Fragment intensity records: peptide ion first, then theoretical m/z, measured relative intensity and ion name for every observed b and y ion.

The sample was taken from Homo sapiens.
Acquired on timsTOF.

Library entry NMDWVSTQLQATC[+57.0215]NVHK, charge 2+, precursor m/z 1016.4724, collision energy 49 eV
361.1176 263 b3
383.2401 615 y3
547.1970 582 b4
646.2654 417 b5
657.3137 417 y5
758.3614 296 y6
829.3985 999 y7
957.4571 450 y8
1075.4877 483 b9
1198.5997 395 y10

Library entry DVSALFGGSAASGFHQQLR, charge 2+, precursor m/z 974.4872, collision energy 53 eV
288.2030 504 y2
302.1347 269 b3
373.1718 426 b4
416.2616 999 y3
486.2558 695 b5
544.3202 469 y4
633.3243 365 b6
681.3791 452 y5
690.3457 382 b7
747.3672 739 b8
885.4689 478 y7
972.5010 104 y8
1114.5752 582 y10
1201.6073 400 y11
1315.6501 573 y13
1462.7186 261 y14

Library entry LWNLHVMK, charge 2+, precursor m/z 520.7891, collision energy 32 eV
278.1533 593 y2
300.1707 682 b2
377.2217 528 y3
414.2136 374 b3
514.2806 398 y4
527.2977 593 b4
627.3647 520 y5
664.3566 609 b5
741.4076 999 y6
763.4250 617 b6
927.4869 211 y7

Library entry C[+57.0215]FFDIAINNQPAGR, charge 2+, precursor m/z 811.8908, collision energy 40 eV
303.1775 267 y3
308.1064 220 b2
400.2303 610 y4
455.1747 584 b3
528.2889 267 y5
570.2017 758 b4
642.3318 428 y6
683.2858 364 b5
754.3229 343 b6
756.3748 999 y7
867.4069 174 b7
869.4588 267 y8
940.4959 267 y9
1053.5800 444 y10
1168.6069 174 y11
1315.6753 85 y12

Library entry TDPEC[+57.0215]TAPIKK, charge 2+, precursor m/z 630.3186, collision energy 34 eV
275.2078 955 y2
485.3446 749 y4
556.3817 999 y5
657.4294 535 y6
775.2927 89 b7
817.4600 714 y7
872.3455 428 b8
946.5026 259 y8
985.4295 268 b9
1043.5554 384 y9

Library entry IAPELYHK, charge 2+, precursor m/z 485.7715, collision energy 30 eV
284.1717 229 y2
411.2238 159 b4
447.2350 456 y3
524.3079 80 b5
560.3191 773 y4
689.3617 977 y5
786.4145 999 y6
857.4516 305 y7

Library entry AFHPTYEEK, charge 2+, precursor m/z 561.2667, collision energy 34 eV
276.1554 110 y2
356.1717 391 b3
405.1980 124 y3
453.2245 127 b4
554.2722 176 b5
568.2613 364 y4
669.3090 81 y5
717.3355 110 b6
766.3618 999 y6
846.3781 212 b7
903.4207 319 y7
975.4207 83 b8

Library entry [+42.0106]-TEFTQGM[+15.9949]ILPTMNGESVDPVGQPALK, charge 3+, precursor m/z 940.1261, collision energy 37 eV
405.2476 883 y8^2+
428.2867 398 y4
555.8113 558 y11^2+
556.3453 536 y5
613.3668 268 y6
712.4352 275 y7
809.4880 492 y8
924.5149 999 y9
966.4237 434 b8
1023.5833 536 y10
1110.6154 304 y11

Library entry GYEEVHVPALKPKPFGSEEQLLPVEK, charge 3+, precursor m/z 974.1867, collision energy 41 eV
276.1554 797 y2
472.2766 712 y4
479.1772 765 b4
578.2457 808 b5
698.4447 468 y6
715.3046 553 b6
724.8984 829 b13^2+
736.8852 797 y13^2+
814.3730 542 b7
983.5071 414 b18^2+
1054.0935 999 y19^2+
1168.5997 191 b21^2+
1172.1572 808 y21^2+
1225.1417 404 b22^2+
1228.6420 457 y11
1472.7632 404 y13

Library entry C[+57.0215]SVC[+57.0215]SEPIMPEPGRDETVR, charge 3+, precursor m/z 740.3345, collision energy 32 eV
248.0699 206 b2
347.1384 443 b3
465.2436 876 y8^2+
504.2776 221 y4
507.1690 113 b4
578.2913 690 y10^2+
643.8115 350 y11^2+
723.2437 391 b6
748.8799 345 y13^2+
813.4012 252 y14^2+
856.9172 360 y15^2+
936.9326 999 y16^2+
986.4668 242 y17^2+